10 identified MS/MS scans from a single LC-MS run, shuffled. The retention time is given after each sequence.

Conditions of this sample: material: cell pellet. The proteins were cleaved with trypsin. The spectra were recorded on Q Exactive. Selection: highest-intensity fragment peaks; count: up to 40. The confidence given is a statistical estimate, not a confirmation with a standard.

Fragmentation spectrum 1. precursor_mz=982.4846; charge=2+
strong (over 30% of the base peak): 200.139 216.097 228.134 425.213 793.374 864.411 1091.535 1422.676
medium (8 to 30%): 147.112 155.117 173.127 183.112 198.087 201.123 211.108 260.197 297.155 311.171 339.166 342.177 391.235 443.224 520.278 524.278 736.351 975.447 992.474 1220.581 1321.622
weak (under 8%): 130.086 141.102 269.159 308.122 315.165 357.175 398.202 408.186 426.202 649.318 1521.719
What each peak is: 147.112 [y1] | 260.197 [y2] | 391.235 [y3] | 520.278 [y4] | 649.318 [y5] | 736.351 [y6] | 793.374 [y7] | 864.411 [y8] | 992.474 [y9] | 1091.535 [y10] | 1220.581 [y11] | 1321.622 [y12] | 1422.676 [y13] | 228.134 [b2] | 342.177 [b3] | 443.224 [b4] | 130.086 [y1-NH3] | 975.447 [y9-NH3] | 211.108 [b2-NH3] | 425.213 [b4-H2O] | 524.278 [b5-H2O] | 200.139 [a2] | 173.127 [int(TV-CO)] | 183.112 [int(TV-H2O)] | 198.087 [int(NT-H2O)] | 201.123 [int(TV)] | 216.097 [int(NT)] | 297.155 [int(NTV-H2O)] | 315.165 [int(NTV)] | 339.166 [int(EVQ-H2O)] | 357.175 [int(EVQ)]
Candidate: NINTVTTEVQAGSEEMLK
Certainty: secure, 99%
Competing matches: none close
Eluted at 57.9 min

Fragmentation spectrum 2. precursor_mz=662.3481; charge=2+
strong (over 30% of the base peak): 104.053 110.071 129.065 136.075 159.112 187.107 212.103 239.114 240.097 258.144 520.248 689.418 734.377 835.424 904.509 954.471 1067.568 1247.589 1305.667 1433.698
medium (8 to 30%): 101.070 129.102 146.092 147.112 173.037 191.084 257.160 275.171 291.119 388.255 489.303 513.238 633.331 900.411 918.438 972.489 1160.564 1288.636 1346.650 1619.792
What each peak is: 147.112 [y1] | 275.171 [y2] | 388.255 [y3] | 489.303 [y4] | 689.418 [y6] | 904.509 [y8] | 1067.568 [y9] | 129.102 [y1-H2O] | 257.160 [y2-H2O] | 258.144 [y2-NH3] | 239.114 [b2-H2O] | 240.097 [b2-NH3] | 918.438 [b8-H2O] | 1160.564 [b10-NH3] | 101.070 [a1] | 136.075 [imm Y]
Candidate: QQYSQSLTLQK
Certainty: secure, 99%
Competing matches: none close
Eluted at 37.7 min

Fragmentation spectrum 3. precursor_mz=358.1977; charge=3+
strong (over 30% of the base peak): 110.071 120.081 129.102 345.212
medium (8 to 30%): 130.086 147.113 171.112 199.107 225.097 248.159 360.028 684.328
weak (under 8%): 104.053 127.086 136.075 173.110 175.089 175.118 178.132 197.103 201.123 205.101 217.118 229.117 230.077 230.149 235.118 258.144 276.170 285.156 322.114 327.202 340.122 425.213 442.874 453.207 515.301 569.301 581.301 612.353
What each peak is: 147.113 [y1] | 248.159 [y2] | 345.212 [y3] | 173.110 [y3²⁺] | 569.301 [y5] | 285.156 [y5²⁺] | 684.328 [y6] | 276.170 [b2] | 129.102 [y1-H2O] | 130.086 [y1-NH3] | 230.149 [y2-H2O] | 327.202 [y3-H2O] | 171.112 [int(PT-CO)] | 197.103 [int(SH-CO)] | 199.107 [int(PT)] | 201.123 [int(LD-CO)] | 225.097 [int(SH)] | 229.117 [int(LD)] | 235.118 [int(HP)] | 322.114 [int(DSH-H2O)] | 340.122 [int(DSH)] | 453.207 [int(LDSH)] | 110.071 [imm H] | 120.081 [imm F]
Candidate: FKLDSHPTK
Certainty: secure, 99%
Competing matches: none close
Eluted at 23.8 min

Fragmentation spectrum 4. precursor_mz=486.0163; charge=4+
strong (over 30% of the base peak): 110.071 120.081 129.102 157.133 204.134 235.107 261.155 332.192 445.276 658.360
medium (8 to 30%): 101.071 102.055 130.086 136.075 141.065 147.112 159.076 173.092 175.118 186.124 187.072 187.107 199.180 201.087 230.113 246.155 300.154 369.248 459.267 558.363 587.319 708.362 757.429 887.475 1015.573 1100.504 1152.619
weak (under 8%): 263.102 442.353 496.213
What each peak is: 147.112 [y1] | 204.134 [y2] | 261.155 [y3] | 332.192 [y4] | 445.276 [y5] | 558.363 [y6] | 887.475 [y9] | 1015.573 [y10] | 300.154 [b3] | 129.102 [y1-H2O] | 130.086 [y1-NH3] | 186.124 [y2-H2O] | 187.107 [y2-NH3] | 157.133 [a2] | 159.076 [int(AD-CO)] | 187.072 [int(AD)] | 230.113 [int(TQ)] | 235.107 [int(DF-CO)] | 263.102 [int(DF)] | 496.213 [int(HKDD)] | 101.071 [imm Q] | 110.071 [imm H] | 120.081 [imm F]
Candidate: IADFTQIHKDDVLIAGGK
Certainty: secure, 99%
Competing matches: none close
Eluted at 48.9 min

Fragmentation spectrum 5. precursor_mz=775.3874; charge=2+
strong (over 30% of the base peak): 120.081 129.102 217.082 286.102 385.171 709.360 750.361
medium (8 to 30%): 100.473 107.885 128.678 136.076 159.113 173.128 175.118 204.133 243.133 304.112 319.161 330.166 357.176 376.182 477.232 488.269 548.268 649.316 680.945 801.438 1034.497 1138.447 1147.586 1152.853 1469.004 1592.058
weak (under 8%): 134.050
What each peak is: 204.133 [y2] | 319.161 [y3] | 376.182 [y4] | 477.232 [y5] | 548.268 [y6] | 649.316 [y7] | 750.361 [y8] | 1034.497 [y11] | 1147.586 [y12] | 217.082 [b2] | 304.112 [b3] | 129.102 [y1-H2O] | 286.102 [b3-H2O] | 385.171 [b4-H2O]
Candidate: TDSVIGNLTTATGDGK
Certainty: secure, 99%
Competing matches: none close
Eluted at 50.6 min

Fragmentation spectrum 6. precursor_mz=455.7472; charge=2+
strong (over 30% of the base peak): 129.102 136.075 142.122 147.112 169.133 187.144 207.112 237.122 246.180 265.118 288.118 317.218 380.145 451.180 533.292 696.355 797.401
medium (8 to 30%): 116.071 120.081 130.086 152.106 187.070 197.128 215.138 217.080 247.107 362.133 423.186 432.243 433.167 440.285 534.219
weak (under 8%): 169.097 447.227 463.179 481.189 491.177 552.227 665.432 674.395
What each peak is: 147.112 [y1] | 246.180 [y2] | 317.218 [y3] | 432.243 [y4] | 533.292 [y5] | 696.355 [y6] | 797.401 [y7] | 215.138 [b2] | 129.102 [y1-H2O] | 130.086 [y1-NH3] | 197.128 [b2-H2O] | 187.144 [a2] | 187.070 [int(DA)] | 217.080 [int(TD)] | 237.122 [int(TY-CO)] | 247.107 [int(TY-H2O)] | 265.118 [int(TY)] | 288.118 [int(TDA)] | 362.133 [int(YTD-H2O)] | 380.145 [int(YTD)] | 451.180 [int(YTDA)] | 481.189 [int(TYTD)] | 136.075 [imm Y]
Candidate: ITYTDAVK
Certainty: secure, 99%
Competing matches: none close
Eluted at 33.9 min

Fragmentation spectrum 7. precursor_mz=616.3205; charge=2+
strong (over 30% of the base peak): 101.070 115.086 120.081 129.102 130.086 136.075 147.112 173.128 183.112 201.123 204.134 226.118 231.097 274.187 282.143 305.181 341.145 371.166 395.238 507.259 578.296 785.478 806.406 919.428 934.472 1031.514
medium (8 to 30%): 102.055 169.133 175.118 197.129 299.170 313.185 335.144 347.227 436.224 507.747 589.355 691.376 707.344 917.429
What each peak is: 147.112 [y1] | 204.134 [y2] | 305.181 [y3] | 436.224 [y4] | 507.259 [y5] | 578.296 [y6] | 691.376 [y7] | 806.406 [y8] | 934.472 [y9] | 1031.514 [y10] | 201.123 [b2] | 129.102 [y1-H2O] | 130.086 [y1-NH3] | 917.429 [y9-NH3] | 507.747 [y10-NH3²⁺] | 183.112 [b2-H2O] | 173.128 [a2] | 226.118 [int(PQ)] | 341.145 [int(PQD)] | 101.070 [imm Q]
Candidate: LSPQDIAAMTGK
Certainty: secure, 99%
Competing matches: none close
Eluted at 54.3 min

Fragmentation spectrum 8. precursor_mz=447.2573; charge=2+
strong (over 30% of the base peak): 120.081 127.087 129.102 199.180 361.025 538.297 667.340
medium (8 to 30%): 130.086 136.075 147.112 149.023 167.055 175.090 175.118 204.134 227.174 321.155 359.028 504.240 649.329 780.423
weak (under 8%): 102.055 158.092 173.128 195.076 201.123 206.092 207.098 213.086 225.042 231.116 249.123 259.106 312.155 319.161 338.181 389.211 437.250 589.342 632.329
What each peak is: 175.118 [y1] | 338.181 [y2] | 437.250 [y3] | 538.297 [y4] | 667.340 [y5] | 780.423 [y6] | 227.174 [b2] | 158.092 [y1-NH3] | 321.155 [y2-NH3] | 649.329 [y5-H2O] | 199.180 [a2] | 173.128 [int(TV-CO)] | 201.123 [int(TV)] | 102.055 [imm E] | 136.075 [imm Y]
Candidate: LIETVYR
Certainty: secure, 99%
Competing matches: none close
Eluted at 38.6 min

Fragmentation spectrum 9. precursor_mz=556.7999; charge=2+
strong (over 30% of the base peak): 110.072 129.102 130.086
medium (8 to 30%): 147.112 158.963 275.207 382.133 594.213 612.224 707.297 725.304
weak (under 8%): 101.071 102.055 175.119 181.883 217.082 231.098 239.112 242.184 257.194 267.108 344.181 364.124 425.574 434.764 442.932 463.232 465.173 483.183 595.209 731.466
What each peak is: 147.112 [y1] | 275.207 [y2] | 731.466 [y6] | 434.764 [y7²⁺] | 382.133 [b3] | 483.183 [b4] | 612.224 [b5] | 725.304 [b6] | 129.102 [y1-H2O] | 130.086 [y1-NH3] | 257.194 [y2-H2O] | 364.124 [b3-H2O] | 465.173 [b4-H2O] | 594.213 [b5-H2O] | 707.297 [b6-H2O] | 217.082 [a2] | 231.098 [int(TE)] | 239.112 [int(HT)] | 242.184 [int(LK)] | 267.108 [int(EH)] | 344.181 [int(TEL)] | 102.055 [imm E] | 110.072 [imm H]
Candidate: DEHTELLKK
Certainty: secure, 99%
Competing matches: none close
Eluted at 23.1 min

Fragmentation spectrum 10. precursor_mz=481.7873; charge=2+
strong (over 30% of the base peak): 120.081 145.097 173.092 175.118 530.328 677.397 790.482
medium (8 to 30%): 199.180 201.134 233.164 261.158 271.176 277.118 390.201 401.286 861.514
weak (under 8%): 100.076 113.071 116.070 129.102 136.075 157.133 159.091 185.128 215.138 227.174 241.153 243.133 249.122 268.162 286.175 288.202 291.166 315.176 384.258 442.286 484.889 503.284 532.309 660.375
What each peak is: 175.118 [y1] | 288.202 [y2] | 401.286 [y3] | 530.328 [y4] | 677.397 [y5] | 790.482 [y6] | 861.514 [y7] | 173.092 [b2] | 286.175 [b3] | 271.176 [y2-NH3] | 384.258 [y3-NH3] | 660.375 [y5-NH3] | 268.162 [b3-H2O] | 145.097 [a2] | 157.133 [int(AL-CO)] | 185.128 [int(AL)] | 199.180 [int(LI-CO)] | 215.138 [int(EL-CO)] | 227.174 [int(LI)] | 233.164 [int(LF-CO)] | 243.133 [int(EL)] | 249.122 [int(FE-CO)] | 261.158 [int(LF)] | 277.118 [int(FE)] | 390.201 [int(LFE)] | 503.284 [int(LFEL)] | 120.081 [imm F]
Candidate: TALFELIR
Certainty: secure, 99%
Competing matches: none close
Eluted at 63.7 min